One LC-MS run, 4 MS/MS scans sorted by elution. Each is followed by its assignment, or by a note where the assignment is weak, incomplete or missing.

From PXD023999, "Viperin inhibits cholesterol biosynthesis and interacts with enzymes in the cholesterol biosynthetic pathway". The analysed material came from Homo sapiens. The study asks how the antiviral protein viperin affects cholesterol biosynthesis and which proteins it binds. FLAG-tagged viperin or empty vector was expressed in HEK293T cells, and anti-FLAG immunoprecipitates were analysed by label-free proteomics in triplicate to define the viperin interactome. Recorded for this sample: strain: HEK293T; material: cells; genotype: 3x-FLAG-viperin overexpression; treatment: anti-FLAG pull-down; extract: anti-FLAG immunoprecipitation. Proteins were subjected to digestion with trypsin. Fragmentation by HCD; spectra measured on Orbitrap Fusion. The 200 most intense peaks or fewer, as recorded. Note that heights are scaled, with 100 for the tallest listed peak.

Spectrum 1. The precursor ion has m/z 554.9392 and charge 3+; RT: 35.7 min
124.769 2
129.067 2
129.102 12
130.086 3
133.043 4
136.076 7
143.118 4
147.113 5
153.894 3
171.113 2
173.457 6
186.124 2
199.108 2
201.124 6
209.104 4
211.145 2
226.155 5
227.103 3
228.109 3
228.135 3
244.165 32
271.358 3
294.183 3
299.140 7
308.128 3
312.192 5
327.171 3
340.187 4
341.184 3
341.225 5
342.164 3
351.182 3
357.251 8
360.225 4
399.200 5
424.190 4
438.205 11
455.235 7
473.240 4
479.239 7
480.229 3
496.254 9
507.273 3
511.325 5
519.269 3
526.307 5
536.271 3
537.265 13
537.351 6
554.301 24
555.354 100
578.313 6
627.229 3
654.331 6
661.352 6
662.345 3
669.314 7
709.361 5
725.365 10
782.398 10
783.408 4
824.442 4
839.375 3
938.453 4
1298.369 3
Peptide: AHAAQVTC[Carbamidomethyl]VAASPHKD
Match confidence: 0.99
Ion assignments: 133.043: imm C(cam) | 209.104: b2 | 327.171: internal AASP | 340.187: b7++ | 351.182: b4 | 399.200: y3 | 479.239: b5 | 496.254: y4 | 578.313: b6 | 654.331: y6 | 661.352: b7-H2O | 725.365: y7 | 824.442: y8 | 839.375: b8 | 938.453: b9

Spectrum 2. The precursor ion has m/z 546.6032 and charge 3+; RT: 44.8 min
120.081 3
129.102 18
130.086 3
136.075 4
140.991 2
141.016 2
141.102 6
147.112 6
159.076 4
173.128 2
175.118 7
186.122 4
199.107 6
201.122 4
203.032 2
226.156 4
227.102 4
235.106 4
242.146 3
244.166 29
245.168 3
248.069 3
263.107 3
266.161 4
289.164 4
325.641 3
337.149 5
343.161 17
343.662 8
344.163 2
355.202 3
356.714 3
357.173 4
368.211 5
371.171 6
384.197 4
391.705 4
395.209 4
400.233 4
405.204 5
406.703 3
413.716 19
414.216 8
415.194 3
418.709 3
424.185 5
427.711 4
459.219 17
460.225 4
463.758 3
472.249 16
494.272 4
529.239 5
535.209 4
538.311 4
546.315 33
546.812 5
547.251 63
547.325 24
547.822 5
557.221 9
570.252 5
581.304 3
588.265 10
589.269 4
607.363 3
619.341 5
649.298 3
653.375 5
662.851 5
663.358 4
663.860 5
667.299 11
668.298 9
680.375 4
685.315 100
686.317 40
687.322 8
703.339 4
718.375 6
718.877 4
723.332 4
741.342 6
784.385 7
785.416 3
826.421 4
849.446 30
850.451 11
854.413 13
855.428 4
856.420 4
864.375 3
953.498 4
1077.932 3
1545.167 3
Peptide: HKEVSC[Carbamidomethyl]LVPESN[Ammonia-loss]QK
Match confidence: 0.50
Other candidates: HKEVSC[Carbamidomethyl]LVPESNQ[Ammonia-loss]K (0.25); something unlisted (0.25)
Too few site-determining ions to place the modification firmly.
Ion assignments for the leading candidate: 129.102: y1-H2O | 130.086: y1-NH3 | 147.112: y1 | 199.107: internal PE-CO | 227.102: internal PE | 248.069: internal SC[Carbamidomethyl] | 266.161: b2 | 343.161: y6++ | 343.662: y6++ isotope | 344.163: y6++ 2nd isotope | 371.171: b6++ | 395.209: b3 | 418.709: b7-H2O++ | 427.711: b7++ | 459.219: y4 | 460.225: internal VSC[Carbamidomethyl]L | 494.272: b4 | 570.252: y5-H2O | 581.304: b5 | 588.265: y5 | 589.269: y5 isotope | 667.299: y6-H2O | 668.298: y6-H2O isotope | 685.315: y6 | 686.317: y6 isotope | 687.322: y6 2nd isotope | 723.332: b6-H2O | 741.342: b6 | 784.385: y7 | 826.421: a7 | 854.413: b7 | 953.498: b8

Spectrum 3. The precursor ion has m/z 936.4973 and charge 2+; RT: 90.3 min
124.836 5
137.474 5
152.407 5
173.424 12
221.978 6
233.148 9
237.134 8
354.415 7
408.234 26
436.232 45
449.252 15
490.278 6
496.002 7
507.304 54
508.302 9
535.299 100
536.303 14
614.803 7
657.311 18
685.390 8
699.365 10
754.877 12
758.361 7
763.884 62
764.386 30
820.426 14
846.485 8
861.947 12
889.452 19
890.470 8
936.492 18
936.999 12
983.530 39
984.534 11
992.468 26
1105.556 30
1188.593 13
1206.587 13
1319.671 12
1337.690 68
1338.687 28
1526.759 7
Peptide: LGQHVPTLHPTSEELTI
Match confidence: 0.90
Ion assignments: 233.148: y2 | 237.134: internal HV | 408.234: a4 | 436.232: b4 | 449.252: internal PTLH | 507.304: a5 | 508.302: a5 isotope | 535.299: b5 | 536.303: b5 isotope | 657.311: internal PTSEEL | 699.365: b13++ | 754.877: b14-H2O++ | 763.884: b14++ | 764.386: b14++ isotope | 820.426: b15++ | 846.485: b8 | 861.947: b16-H2O++ | 889.452: y8 | 936.492: parent++ | 936.999: parent++ isotope | 1337.690: y12 | 1338.687: y12 isotope | 1526.759: b14

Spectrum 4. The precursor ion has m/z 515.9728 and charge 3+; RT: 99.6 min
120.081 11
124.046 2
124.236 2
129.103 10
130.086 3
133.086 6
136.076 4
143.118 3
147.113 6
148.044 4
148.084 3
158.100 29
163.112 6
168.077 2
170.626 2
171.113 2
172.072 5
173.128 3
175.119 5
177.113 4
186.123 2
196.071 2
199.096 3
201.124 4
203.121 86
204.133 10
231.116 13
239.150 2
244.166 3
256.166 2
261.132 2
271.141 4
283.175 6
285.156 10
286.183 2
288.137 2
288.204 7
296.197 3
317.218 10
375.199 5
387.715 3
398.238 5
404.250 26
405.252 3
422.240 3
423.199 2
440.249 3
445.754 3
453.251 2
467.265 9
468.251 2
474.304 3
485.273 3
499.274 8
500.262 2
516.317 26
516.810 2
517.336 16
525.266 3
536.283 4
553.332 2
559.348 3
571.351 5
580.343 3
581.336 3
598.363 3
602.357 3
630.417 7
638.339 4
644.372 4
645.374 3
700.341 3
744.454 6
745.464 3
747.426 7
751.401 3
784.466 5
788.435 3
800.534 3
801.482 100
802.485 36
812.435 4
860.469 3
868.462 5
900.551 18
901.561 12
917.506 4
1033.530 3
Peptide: VLQRM[Oxidation]VGNLLSLGK picked at isotope +2
Match confidence: 0.99
Ion assignments: 129.103: y1-H2O | 130.086: y1-NH3 | 147.113: y1 | 186.123: y2-H2O | 204.133: y2 | 271.141: internal VGN | 285.156: internal GNL | 317.218: y3 | 398.238: internal GNLL | 404.250: y4 | 405.252: y4 isotope | 630.417: y6 | 744.454: y7 | 745.464: y7 isotope | 801.482: y8 | 802.485: y8 isotope | 900.551: y9 | 901.561: y9 isotope